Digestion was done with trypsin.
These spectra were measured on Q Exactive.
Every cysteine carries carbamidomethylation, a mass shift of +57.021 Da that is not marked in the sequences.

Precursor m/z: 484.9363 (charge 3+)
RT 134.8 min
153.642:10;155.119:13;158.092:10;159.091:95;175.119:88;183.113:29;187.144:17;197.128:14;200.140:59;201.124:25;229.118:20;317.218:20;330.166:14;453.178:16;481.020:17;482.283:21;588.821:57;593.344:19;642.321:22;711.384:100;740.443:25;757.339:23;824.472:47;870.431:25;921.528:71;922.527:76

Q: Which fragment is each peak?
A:
y1: 175.119
y4: 482.283
y7: 711.384
y8: 824.472
b2: 229.118
b3: 330.166
y1-NH3: 158.092
a2: 201.124
imm W: 159.091

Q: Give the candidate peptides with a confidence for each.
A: IDTLWLGATGIHR [confident]

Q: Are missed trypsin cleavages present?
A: The peptide contains none.

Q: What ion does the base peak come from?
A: The peak at m/z 711.384 is the ion y7, which here means the last 7 residues (GATGIHR), charge 1+.

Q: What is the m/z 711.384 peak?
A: The ion y7 accounts for m/z 711.384: the last 7 residues (GATGIHR), charge 1+.